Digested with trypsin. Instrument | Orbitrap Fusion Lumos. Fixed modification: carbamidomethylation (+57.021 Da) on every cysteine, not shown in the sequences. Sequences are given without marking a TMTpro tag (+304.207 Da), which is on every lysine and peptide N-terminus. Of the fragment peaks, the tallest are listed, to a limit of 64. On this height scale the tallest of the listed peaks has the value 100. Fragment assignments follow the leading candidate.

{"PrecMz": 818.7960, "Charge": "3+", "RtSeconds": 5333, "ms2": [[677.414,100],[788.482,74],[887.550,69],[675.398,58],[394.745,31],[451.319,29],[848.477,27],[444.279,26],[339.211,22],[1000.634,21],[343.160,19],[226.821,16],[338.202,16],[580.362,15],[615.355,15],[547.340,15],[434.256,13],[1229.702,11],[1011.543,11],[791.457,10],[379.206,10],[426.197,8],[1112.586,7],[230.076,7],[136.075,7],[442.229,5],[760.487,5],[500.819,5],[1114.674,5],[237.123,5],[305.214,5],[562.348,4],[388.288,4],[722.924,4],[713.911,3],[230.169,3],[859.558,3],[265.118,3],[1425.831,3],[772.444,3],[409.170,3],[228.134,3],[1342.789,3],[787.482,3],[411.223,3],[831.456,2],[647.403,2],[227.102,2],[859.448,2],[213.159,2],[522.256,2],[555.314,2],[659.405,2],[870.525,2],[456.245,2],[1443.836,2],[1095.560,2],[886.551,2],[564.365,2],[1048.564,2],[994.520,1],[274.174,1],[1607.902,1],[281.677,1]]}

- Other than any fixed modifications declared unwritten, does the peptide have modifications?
  The answer is no.

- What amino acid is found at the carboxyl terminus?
  Lysine, K.

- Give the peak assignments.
  136.08  imm Y
213.16  internal-LV
227.10  internal-PE
228.13  internal-LN
230.08  internal-ND
237.12  internal-TY-CO
265.12  internal-TY
281.68  y2-H2O++
305.21  whole tag
339.21  y3++
343.16  internal-LND
434.26  b1
442.23  internal-VLND
451.32  y1
456.25  internal-LNDL
547.34  b2
562.35  y2-H2O
580.36  y2
647.40  a3
659.41  y3-H2O
675.40  b3
677.41  y3
760.49  a4
788.48  b4
791.46  y4
831.46  y5-NH3
848.48  y5
859.56  a5
870.53  b5-NH3
887.55  b5
994.52  y6-NH3
1000.63  b6
1011.54  y6
1095.56  y7-NH3
1112.59  y7
1114.67  b7
1229.70  b8
1342.79  b9
1425.83  b10-H2O
1443.84  b10

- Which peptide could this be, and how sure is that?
  EIQLVLNDLTYGNPEK
Estimated confidence: 99%
Competing matches: none in contention

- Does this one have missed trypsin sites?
  No, none.

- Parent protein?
  Uncharacterized protein (pilF, Q6MGU2), residues 117 to 132.

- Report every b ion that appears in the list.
  b1, b2, b3, b4, b5, b6, b7, b8, b9 and b10.